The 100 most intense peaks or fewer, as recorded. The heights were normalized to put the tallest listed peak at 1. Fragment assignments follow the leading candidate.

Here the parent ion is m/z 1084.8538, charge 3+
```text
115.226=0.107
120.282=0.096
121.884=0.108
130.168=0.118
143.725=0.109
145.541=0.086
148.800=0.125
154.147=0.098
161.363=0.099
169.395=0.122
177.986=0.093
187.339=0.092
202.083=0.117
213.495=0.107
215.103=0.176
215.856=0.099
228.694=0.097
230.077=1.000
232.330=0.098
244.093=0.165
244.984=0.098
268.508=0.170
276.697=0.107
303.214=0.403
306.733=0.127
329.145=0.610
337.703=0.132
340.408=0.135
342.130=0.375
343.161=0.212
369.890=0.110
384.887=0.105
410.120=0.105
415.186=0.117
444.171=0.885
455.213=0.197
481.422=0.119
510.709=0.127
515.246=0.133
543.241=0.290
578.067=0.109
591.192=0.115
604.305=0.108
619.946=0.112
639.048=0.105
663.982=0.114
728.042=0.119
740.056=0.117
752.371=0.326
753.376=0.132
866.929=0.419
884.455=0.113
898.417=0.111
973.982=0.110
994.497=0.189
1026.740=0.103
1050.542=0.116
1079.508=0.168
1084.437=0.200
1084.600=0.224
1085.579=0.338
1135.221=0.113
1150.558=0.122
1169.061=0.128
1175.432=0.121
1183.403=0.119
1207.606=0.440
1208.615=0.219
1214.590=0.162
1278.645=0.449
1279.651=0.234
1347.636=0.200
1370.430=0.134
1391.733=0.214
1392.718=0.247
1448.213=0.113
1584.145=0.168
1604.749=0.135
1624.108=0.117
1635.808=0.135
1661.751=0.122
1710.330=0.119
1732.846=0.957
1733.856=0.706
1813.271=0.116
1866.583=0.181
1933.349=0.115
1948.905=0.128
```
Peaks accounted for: 202.08 is a2; 215.10 is int(DV); 230.08 is b2; 244.09 is int(DQ); 303.21 is y2; 329.15 is b3; 342.13 is int(PED); 343.16 is int(DVQ); 444.17 is b4; 455.21 is int(LPED); 515.25 is a5; 543.24 is b5; 604.31 is y11++; 752.37 is y6; 753.38 is y6 13C; 866.93 is y16++; 994.50 is y8; 1207.61 is y11; 1208.62 is y11 13C; 1278.65 is y12; 1279.65 is y12 13C; 1391.73 is y13; 1635.81 is y15; 1732.85 is y16; 1733.86 is y16 13C
Best hit: NDVDVQIDQESYLPEDIAGGVEIYNGDRK with an M+1 precursor
Conf.: 90%
Monoisotopic mass: 3250.5266 Da; Intensity explained: 53%; Cleavages seen: 12 of 28; Protein's organism: Homo sapiens; Measured neutral mass: 3251.540 Da (M+1 peak)

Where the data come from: In terms of species, the sample is from Homo sapiens. The sample: clinical group: histologically normal; time: adult; material: pancreas; extract: basic reversed-phase peptide fractionation; method: basic reversed-phase fractionation, LTQ Orbitrap Elite; fraction: 04. enzyme=trypsin. Fragmentation used: HCD.